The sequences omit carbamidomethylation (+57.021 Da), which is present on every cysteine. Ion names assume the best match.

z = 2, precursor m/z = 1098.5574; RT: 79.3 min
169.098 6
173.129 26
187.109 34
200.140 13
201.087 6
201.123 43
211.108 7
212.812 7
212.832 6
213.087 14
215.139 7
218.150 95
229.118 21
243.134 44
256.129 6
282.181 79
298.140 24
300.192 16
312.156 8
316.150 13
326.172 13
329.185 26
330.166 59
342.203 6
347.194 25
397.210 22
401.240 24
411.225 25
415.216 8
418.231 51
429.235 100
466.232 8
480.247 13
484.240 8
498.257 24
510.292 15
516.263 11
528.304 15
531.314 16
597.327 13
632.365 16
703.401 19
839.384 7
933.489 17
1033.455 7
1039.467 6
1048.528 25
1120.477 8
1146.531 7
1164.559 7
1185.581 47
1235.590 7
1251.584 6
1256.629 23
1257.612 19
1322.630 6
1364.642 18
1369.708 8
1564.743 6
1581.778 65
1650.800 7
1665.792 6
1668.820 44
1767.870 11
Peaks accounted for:
ion	m/z
y2	218.150
y3	347.194
y4	418.231
y5	531.314
y6	632.365
y7	703.401
y9	933.489
y10	1048.528
y11	1185.581
y12	1256.629
y13	1369.708
y15	1581.778
y16	1668.820
y17	1767.870
b2	187.109
b3	300.192
b4	429.235
b5	528.304
b15	1564.743
b16	1665.792
y2-H2O	200.140
y2-NH3	201.123
y3-H2O	329.185
y3-NH3	330.166
y16-H2O	1650.800
b2-H2O	169.098
b3-H2O	282.181
b4-H2O	411.225
b5-H2O	510.292
b6-H2O	597.327
a4	401.240
int(EA)	201.087
int(EV-H2O)	211.108
int(PD)	213.087
int(TI)	215.139
int(EV)	229.118
int(IE)	243.134
int(EVS-H2O)	298.140
int(EVS)	316.150
int(PDL)	326.172
int(IEV)	342.203
int(PDLA)	397.210
Candidate: VSIEVSPDLAHDTEATIAEAK
Confidence: very strong
Calculated mass: 2195.0958 Da
Intensity explained: 84%
Backbone bonds with an ion: 16 of 20
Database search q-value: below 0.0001
Neutral mass: 2195.100 Da

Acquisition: In terms of species, the sample is from Microbacterium sp. LEw-1055. Conditions of this sample: strain: Viu22. Digestion of the proteins employed trypsin. The instrument used was Q Exactive HF.